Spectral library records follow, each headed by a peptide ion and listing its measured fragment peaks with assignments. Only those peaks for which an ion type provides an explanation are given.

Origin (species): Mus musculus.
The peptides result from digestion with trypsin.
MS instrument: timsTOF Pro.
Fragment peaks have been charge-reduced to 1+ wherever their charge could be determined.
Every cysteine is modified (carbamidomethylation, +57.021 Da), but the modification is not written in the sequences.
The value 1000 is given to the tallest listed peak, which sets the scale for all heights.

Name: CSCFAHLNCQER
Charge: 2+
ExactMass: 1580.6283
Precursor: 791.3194
MZ: [408.10, 478.72, 514.24, 555.18, 592.25, 706.29, 763.26, 782.32, 782.80, 819.37, 956.44, 1027.47, 1581.63]
i: [68, 42, 36, 70, 26, 108, 67, 76, 55, 115, 97, 195, 1000]
annotation: ["b3", "y7 2+", "y8 2+", "b4", "y4", "y5", "b6", "precursor-H2O 2+", "precursor-NH3 2+", "y6", "y7", "y8", "precursor"]
Probability: 99%

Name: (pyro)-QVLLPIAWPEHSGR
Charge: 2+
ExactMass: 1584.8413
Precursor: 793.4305
MZ: [324.19, 456.23, 566.28, 647.41, 682.33, 868.40, 939.45, 1052.54, 1149.58]
i: [116, 199, 95, 186, 521, 248, 101, 118, 1000]
annotation: ["b3", "y4", "y10-H2O 2+", "b6", "y6", "y7", "y8", "y9", "y10"]
Probability: 99%

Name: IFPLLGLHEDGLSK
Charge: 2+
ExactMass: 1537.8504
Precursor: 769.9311
MZ: [267.11, 534.78, 591.33, 648.31, 713.39, 898.47, 937.46, 955.49, 1068.56, 1181.65, 1278.70]
i: [91, 197, 85, 111, 85, 85, 86, 109, 370, 76, 1000]
annotation: ["HE internal", "y10 2+", "y11 2+", "y6", "y13 2+", "y8", "y9-H2O", "y9", "y10", "y11", "y12"]
Probability: 99%